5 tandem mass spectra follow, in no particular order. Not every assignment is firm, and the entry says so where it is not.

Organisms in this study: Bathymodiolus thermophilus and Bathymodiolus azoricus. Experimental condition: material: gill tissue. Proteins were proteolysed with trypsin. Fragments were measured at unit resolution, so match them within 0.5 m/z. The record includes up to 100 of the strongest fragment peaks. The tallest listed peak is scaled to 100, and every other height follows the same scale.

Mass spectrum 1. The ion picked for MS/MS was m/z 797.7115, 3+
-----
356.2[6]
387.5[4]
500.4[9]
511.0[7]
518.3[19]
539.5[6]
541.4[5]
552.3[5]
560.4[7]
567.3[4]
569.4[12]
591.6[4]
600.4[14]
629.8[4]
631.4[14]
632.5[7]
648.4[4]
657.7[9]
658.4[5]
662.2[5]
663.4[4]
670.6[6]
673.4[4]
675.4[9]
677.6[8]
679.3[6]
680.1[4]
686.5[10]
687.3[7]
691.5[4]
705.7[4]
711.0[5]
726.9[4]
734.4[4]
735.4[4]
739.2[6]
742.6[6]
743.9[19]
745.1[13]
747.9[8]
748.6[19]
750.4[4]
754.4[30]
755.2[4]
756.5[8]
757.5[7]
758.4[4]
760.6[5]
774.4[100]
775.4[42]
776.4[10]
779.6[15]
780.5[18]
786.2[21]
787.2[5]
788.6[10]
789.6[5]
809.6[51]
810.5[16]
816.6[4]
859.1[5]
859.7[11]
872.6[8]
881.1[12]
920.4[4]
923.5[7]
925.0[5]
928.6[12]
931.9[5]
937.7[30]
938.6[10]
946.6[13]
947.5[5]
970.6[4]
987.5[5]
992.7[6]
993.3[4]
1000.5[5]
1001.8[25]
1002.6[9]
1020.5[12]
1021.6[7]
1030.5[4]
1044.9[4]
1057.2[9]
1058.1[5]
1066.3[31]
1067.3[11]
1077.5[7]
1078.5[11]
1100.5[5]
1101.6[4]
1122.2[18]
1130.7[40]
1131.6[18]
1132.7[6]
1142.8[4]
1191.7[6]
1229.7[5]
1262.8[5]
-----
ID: none found

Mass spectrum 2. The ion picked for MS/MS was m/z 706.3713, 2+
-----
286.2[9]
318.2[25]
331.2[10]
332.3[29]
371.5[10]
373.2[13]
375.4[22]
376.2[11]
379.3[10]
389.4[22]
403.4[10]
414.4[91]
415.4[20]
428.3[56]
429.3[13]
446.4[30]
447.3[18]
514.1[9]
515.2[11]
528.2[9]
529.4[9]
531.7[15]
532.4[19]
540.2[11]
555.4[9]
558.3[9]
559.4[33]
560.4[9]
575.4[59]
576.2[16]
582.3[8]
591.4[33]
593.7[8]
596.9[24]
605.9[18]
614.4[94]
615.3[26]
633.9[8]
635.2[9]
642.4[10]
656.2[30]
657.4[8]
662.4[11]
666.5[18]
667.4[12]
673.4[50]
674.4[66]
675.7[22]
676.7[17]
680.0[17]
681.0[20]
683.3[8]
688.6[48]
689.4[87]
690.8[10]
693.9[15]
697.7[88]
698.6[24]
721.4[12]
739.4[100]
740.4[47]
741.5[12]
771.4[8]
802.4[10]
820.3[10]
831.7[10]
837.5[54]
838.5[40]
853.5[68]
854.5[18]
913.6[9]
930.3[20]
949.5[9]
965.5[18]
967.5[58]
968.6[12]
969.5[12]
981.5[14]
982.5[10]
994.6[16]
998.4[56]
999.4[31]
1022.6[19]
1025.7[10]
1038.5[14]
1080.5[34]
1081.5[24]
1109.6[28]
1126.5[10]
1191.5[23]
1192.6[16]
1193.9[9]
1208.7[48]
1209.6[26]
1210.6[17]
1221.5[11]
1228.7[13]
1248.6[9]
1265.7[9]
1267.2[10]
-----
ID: no confident match

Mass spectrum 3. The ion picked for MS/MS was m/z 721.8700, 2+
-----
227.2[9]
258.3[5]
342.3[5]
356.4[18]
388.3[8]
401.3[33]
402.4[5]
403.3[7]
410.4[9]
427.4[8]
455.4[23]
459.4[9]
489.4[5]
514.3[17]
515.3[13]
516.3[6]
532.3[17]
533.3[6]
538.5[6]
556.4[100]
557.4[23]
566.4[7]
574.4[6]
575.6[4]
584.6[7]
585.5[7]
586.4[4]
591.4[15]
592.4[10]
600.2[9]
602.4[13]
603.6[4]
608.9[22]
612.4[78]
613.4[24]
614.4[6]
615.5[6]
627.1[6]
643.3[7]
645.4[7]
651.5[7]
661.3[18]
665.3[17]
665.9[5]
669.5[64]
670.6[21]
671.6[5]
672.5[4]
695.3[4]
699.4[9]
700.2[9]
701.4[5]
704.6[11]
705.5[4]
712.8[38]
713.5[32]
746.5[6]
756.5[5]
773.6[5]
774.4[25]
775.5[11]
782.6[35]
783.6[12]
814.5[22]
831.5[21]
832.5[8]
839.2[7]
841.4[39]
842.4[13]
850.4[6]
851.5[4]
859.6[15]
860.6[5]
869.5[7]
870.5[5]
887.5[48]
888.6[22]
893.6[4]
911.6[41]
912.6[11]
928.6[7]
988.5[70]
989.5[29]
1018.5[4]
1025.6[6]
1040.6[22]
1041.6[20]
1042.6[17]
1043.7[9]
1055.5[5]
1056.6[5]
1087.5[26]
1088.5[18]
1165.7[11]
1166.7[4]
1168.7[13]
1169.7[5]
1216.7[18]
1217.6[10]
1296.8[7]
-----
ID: ILEVFDNPNPER
P(correct): 90%
Modified residues: none
Monoisotopic mass: 1441.7201 Da
Bond coverage: 8 of 11
Matched peaks:
  401.3 y3+
  515.3 y4+
  612.4 y5+
  841.4 y7+
  988.5 y8+
  1087.5 y9+
  1216.7 y10+
  608.9 y10++
  665.3 y11++
  227.2 b2+
  356.4 b3+
  455.4 b4+
  602.4 b5+
  831.5 b7+
  928.6 b8+
  699.4 b6-H2O+
  814.5 b7-NH3+
  1025.6 b9-NH3+
  427.4 a4+
  574.4 a5+
  712.8 parent-H2O++
  402.4 y3+ isotope
  603.6 b5+ isotope
  613.4 y5+ isotope
  832.5 b7+ isotope
  842.4 y7+ isotope
  989.5 y8+ isotope
  1088.5 y9+ isotope
  1217.6 y10+ isotope

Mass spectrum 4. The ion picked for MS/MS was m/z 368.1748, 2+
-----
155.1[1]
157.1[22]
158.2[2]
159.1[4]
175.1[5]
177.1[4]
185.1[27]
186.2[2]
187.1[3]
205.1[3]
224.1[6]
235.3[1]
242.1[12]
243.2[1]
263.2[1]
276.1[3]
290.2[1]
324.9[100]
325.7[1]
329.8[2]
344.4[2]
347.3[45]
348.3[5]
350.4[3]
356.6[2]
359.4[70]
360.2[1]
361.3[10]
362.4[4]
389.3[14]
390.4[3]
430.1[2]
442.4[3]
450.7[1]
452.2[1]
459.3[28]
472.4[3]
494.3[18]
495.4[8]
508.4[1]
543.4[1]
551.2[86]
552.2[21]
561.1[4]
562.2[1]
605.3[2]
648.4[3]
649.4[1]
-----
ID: SPGFGDR
P(correct): 95%
Modified residues: none
Monoisotopic mass: 734.3348 Da
Bond coverage: 5 of 6
Matched peaks:
  175.1 y1+
  347.3 y3+
  494.3 y4+
  551.2 y5+
  276.1 y5++
  648.4 y6+
  324.9 y6++
  185.1 b2+
  242.1 b3+
  389.3 b4+
  561.1 b6+
  224.1 b3-H2O+
  361.3 a4+
  157.1 a2+ or y1-H2O+
  359.4 parent-H2O++
  390.4 b4+ isotope
  495.4 y4+ isotope
  552.2 y5+ isotope
  562.2 b6+ isotope
  649.4 y6+ isotope

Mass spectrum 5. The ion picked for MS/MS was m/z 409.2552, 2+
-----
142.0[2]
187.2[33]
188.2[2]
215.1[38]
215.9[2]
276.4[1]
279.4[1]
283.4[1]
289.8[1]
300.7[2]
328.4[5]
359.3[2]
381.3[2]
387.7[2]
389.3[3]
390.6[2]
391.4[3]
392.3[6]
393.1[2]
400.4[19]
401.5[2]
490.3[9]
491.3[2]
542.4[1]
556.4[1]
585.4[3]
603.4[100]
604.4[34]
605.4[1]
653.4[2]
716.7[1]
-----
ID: TLLTLEK
P(correct): 90%
Modified residues: none
Monoisotopic mass: 816.4957 Da
Bond coverage: 3 of 6
Matched peaks:
  389.3 y3+
  490.3 y4+
  603.4 y5+
  215.1 b2+
  328.4 b3+
  585.4 y5-H2O+
  187.2 a2+
  400.4 parent-H2O++
  491.3 y4+ isotope
  604.4 y5+ isotope